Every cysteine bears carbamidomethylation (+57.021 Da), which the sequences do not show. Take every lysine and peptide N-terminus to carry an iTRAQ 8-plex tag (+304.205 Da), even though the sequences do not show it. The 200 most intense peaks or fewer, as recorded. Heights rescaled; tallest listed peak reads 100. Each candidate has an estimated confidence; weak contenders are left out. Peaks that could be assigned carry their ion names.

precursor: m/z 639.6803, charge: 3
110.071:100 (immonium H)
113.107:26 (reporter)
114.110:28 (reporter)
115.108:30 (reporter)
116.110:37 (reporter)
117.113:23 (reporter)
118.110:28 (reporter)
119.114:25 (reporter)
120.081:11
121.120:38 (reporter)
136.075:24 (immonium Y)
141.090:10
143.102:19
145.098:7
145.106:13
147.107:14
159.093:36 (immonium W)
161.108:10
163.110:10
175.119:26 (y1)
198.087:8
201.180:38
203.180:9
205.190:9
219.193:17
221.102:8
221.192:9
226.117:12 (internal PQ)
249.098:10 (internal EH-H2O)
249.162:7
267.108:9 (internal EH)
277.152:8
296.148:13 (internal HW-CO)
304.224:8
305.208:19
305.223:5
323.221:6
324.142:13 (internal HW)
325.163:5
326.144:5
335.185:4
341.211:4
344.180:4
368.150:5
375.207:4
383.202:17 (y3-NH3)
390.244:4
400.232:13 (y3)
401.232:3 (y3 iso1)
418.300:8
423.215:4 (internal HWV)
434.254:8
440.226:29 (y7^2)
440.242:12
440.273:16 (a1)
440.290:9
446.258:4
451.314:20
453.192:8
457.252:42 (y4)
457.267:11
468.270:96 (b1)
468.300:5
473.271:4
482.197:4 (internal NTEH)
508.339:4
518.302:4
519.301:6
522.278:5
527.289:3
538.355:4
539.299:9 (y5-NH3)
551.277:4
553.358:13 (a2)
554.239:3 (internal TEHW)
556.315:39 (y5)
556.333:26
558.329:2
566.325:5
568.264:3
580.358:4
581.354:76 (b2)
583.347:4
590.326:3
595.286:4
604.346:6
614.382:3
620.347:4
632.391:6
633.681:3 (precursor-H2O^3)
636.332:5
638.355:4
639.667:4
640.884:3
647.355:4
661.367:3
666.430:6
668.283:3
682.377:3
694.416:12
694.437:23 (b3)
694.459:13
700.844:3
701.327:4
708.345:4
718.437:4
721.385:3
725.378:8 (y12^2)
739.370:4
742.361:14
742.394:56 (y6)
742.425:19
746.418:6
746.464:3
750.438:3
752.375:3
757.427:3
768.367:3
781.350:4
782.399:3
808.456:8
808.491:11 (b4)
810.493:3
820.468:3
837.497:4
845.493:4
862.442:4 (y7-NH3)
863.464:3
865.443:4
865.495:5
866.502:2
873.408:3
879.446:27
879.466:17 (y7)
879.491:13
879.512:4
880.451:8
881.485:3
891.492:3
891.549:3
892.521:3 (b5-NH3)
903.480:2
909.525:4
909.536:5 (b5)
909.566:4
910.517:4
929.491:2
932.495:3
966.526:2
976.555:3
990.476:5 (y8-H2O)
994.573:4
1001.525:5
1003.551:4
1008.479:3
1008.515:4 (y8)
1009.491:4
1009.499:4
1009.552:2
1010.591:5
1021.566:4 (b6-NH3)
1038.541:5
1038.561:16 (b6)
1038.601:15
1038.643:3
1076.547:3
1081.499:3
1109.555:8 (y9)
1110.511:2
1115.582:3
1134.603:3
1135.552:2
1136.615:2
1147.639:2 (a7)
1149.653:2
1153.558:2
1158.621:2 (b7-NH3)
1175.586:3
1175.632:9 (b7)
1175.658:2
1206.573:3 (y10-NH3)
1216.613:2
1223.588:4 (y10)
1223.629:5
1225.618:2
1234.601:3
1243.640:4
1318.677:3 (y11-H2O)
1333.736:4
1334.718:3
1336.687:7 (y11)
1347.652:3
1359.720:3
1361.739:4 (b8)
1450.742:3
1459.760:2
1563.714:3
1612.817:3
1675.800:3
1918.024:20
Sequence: YLINTEHWVGPQR 0.99
Modified residues: only the fixed ones
Mass error: -1.1 ppm
Intensity explained: 54%
Bond coverage: 11 of 12
Protein: Lysosomal Pro-X carboxypeptidase (Ahy_A01g003312, A0A445ESM2)
Protein positions: 86-98
Taxon: Arachis hypogaea

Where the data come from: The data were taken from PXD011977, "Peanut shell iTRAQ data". The biological source of the sample is Arachis hypogaea. The sample: run type: fraction series; material: shell; extract: high-pH reversed-phase peptide fraction; itraq channels: mixed treatment conditions. Digestion: trypsin. For these measurements the instrument was TripleTOF 5600.